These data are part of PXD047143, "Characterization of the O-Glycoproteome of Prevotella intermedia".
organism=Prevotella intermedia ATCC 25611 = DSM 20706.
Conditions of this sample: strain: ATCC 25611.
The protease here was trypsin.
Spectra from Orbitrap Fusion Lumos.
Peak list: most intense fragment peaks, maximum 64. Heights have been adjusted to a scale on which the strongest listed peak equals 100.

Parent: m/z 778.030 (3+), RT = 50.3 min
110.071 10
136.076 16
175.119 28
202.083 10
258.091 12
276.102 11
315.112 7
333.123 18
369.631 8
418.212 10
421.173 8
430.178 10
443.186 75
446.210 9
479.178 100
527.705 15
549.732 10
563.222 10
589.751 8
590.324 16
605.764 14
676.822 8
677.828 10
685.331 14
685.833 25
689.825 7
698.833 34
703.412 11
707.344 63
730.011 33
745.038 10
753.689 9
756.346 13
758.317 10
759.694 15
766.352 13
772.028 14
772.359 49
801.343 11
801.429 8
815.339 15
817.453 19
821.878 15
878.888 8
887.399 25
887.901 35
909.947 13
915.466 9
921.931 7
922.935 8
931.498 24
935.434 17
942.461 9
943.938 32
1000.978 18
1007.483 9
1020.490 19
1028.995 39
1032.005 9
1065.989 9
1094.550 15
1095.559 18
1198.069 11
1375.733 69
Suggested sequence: GSMGLLMNDPALYNNLNSTLR, carrying a calcium ion in place of two protons (+37.947 Da) at an undetermined site (90%)
Precursor neutral mass: 2331.068 Da
What each peak is: 136.076 is immonium Y | 175.119 is y1 | 202.083 is internal-NS | 258.091 is b3-H2O | 276.102 is b3 | 315.112 is b4-H2O | 333.123 is b4 | 418.212 is a5 | 446.210 is b5 | 590.324 is y5 | 703.412 is y6 | 730.011 is y19+++ | 756.346 is y13-NH3++ | 772.028 is precursor-H2O+++ | 772.359 is precursor-NH3+++ | 817.453 is y7 | 821.878 is y14++ | 878.888 is y15-NH3++ | 887.399 is y15++ | 887.901 is y15++ iso1 | 931.498 is y8 | 935.434 is y16-NH3++ | 943.938 is y16++ | 1020.490 is y18-NH3++ | 1028.995 is y18++ | 1094.550 is y9 | 1095.559 is y9 iso1 | 1375.733 is y12